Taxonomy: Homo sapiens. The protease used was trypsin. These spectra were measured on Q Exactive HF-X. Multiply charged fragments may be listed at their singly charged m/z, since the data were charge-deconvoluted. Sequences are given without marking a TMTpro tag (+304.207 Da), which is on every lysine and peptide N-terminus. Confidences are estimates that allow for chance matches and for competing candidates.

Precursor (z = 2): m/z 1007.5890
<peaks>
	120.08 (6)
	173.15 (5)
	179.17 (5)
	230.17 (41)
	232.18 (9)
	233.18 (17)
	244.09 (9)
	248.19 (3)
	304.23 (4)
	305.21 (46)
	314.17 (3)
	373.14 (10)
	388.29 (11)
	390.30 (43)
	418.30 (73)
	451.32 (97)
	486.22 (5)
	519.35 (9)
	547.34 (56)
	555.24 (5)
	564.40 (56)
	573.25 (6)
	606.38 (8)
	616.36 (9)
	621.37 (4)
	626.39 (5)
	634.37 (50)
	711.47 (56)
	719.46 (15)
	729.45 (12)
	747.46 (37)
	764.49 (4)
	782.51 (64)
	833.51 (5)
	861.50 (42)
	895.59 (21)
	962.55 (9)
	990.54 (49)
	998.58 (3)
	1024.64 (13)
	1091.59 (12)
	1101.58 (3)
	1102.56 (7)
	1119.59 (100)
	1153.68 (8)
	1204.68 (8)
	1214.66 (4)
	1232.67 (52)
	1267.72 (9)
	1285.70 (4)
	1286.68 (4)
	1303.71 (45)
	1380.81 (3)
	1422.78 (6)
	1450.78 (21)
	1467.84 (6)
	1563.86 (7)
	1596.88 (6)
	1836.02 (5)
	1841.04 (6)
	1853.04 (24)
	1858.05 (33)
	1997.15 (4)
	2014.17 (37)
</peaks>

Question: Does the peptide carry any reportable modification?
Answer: Modifications to report: none.

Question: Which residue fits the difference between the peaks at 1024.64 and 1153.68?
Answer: Observed 129.04, residue mass 129.04, matched to glutamate (E).

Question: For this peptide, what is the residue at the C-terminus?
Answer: K, lysine.

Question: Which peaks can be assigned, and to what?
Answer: 120.08 imm(F) | 244.09 int(NE) | 305.21 cleaved tag | 373.14 int(NEE) | 390.30 a1 | 418.30 b1 | 451.32 y1 | 486.22 int(LNEE) | 519.35 a2 | 547.34 b2 | 564.40 y2 | 606.38 a3 | 616.36 b3-H2O | 634.37 b3 | 711.47 y3 | 719.46 a4 | 729.45 b4-H2O | 747.46 b4 | 782.51 y4 | 833.51 a5 | 861.50 b5 | 895.59 y5 | 962.55 a6 | 990.54 b6 | 998.58 p-H2O^2+ | 1024.64 y6 | 1091.59 a7 | 1101.58 b7-H2O | 1102.56 b7-NH3 | 1119.59 b7 | 1153.68 y7 | 1204.68 a8 | 1214.66 b8-H2O | 1232.67 b8 | 1267.72 y8 | 1285.70 b9-H2O | 1286.68 b9-NH3 | 1303.71 b9 | 1380.81 y9 | 1422.78 a10 | 1450.78 b10 | 1467.84 y10 | 1563.86 b11 | 1596.88 y11 | 2014.17 p

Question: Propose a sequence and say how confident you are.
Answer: IESLNEEIAFLK - 99%

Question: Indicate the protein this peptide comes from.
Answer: Desmin (DES, P17661), residues 229 to 240.

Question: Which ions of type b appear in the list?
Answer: b1, b2, b3, b4, b5, b6, b7, b8, b9, b10 and b11.